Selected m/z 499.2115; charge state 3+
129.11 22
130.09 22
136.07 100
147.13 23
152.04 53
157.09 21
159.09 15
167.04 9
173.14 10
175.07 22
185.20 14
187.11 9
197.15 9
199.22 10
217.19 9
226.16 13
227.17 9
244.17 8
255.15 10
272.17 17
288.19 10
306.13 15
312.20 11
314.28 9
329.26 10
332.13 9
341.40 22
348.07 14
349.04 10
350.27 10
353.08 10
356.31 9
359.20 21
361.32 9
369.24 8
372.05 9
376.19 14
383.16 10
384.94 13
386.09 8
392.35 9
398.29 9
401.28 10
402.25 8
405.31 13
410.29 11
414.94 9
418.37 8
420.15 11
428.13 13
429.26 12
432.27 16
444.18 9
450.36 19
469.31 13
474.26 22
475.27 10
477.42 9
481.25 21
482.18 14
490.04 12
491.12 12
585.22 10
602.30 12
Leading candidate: SPFNSPS[Phospho]PQDSPR 0.90; SPFNS[Phospho]PSPQDSPR 0.05
These differ only in where the modification sits.
Modifications: phosphorylation on S7 | Chemical formula: C60H91N18O25P | Monoisotopic mass: 1494.6140 Da | Matched intensity: 17% | Cleavages seen: 6 of 12 | From protein: Nuclear factor 1 C-type (Nfic, P70255) | Location: 333-345 | Species: Mus musculus | Precursor neutral mass: 1494.613 Da
Annotation (top candidate):
129.11 22 unknown
130.09 22 unknown
136.07 100 unknown
147.13 23 unknown
152.04 53 unknown
157.09 21 a2 or y1-H2O
159.09 15 unknown
167.04 9 unknown
173.14 10 unknown
175.07 22 y1
185.20 14 unknown
187.11 9 unknown
197.15 9 unknown
199.22 10 unknown
217.19 9 unknown
226.16 13 unknown
227.17 9 unknown
244.17 8 unknown
255.15 10 y2-NH3
272.17 17 y2
288.19 10 unknown
306.13 15 unknown
312.20 11 unknown
314.28 9 unknown
329.26 10 unknown
332.13 9 b3
341.40 22 unknown
348.07 14 unknown
349.04 10 unknown
350.27 10 y6 2+ or b7-H3PO4 2+
353.08 10 unknown
356.31 9 unknown
359.20 21 y3
361.32 9 unknown
369.24 8 unknown
372.05 9 unknown
376.19 14 unknown
383.16 10 unknown
384.94 13 unknown
386.09 8 unknown
392.35 9 unknown
398.29 9 unknown
401.28 10 unknown
402.25 8 unknown
405.31 13 unknown
410.29 11 unknown
414.94 9 unknown
418.37 8 unknown
420.15 11 unknown
428.13 13 unknown
429.26 12 unknown
432.27 16 unknown
444.18 9 unknown
450.36 19 unknown
469.31 13 unknown
474.26 22 y4
475.27 10 y4 M+1
477.42 9 unknown
481.25 21 unknown
482.18 14 unknown
490.04 12 unknown
491.12 12 unknown
585.22 10 unknown
602.30 12 y5

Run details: Sample species: Mus musculus. The instrument was Orbitrap Fusion Lumos. MS2 resolution: low (0.5 m/z tolerance).